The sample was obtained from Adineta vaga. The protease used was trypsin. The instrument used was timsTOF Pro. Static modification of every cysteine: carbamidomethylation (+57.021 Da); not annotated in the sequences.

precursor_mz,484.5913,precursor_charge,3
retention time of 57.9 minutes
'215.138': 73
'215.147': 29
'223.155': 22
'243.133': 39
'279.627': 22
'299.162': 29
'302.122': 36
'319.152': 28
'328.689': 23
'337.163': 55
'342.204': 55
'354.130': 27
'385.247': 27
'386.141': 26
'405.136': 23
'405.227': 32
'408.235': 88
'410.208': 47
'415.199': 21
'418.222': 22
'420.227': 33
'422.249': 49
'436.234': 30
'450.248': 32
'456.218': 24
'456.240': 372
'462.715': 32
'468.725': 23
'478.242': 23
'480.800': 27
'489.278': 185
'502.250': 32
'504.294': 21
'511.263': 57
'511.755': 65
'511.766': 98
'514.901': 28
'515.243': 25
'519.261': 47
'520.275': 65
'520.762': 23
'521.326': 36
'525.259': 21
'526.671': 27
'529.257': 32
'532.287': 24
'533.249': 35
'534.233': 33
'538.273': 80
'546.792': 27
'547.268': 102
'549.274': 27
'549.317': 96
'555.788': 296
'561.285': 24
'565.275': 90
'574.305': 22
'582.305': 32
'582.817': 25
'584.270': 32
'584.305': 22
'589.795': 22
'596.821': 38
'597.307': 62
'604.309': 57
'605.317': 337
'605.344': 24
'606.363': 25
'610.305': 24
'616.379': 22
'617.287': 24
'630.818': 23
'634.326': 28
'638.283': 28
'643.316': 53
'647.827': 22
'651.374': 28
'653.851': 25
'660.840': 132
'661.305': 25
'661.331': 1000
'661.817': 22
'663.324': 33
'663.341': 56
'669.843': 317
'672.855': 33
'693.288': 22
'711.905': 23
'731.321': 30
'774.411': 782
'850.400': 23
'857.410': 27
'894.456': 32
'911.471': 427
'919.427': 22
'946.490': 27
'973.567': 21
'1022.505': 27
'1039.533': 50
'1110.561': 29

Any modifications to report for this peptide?
No modifications to list.

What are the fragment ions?
y4 = 489.278, y5 = 604.309, y6 = 661.331, y7 = 774.411, y8 = 911.471, y8(2+) = 456.240, y9 = 1039.533, y9(2+) = 520.275, y10 = 1110.561, y10(2+) = 555.788, y11(2+) = 605.317, y12(2+) = 669.843, b2 = 243.133, b3 = 342.204, b11(2+) = 589.795, y6-H2O = 643.316, y8-NH3 = 894.456, y9-NH3 = 1022.505, y9-H2O(2+) = 511.263, y9-NH3(2+) = 511.755, y10-NH3(2+) = 547.268, y12-H2O(2+) = 660.840, b12-NH3(2+) = 630.818, a2 = 215.138, internal AQH = 337.163, internal VAQH = 436.234, internal AQHL = 450.248

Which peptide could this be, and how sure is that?
LEVAQHLGDNTVR [very strong]

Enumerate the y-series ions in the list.
y4, y5, y6, y7, y8, y9, y10, y11 and y12.

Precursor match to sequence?
Using the theoretical m/z of 484.5916, one obtains an error of -0.5 ppm.

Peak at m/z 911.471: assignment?
What appears at m/z 911.471 is y8, namely the last 8 residues (HLGDNTVR), charge 1+.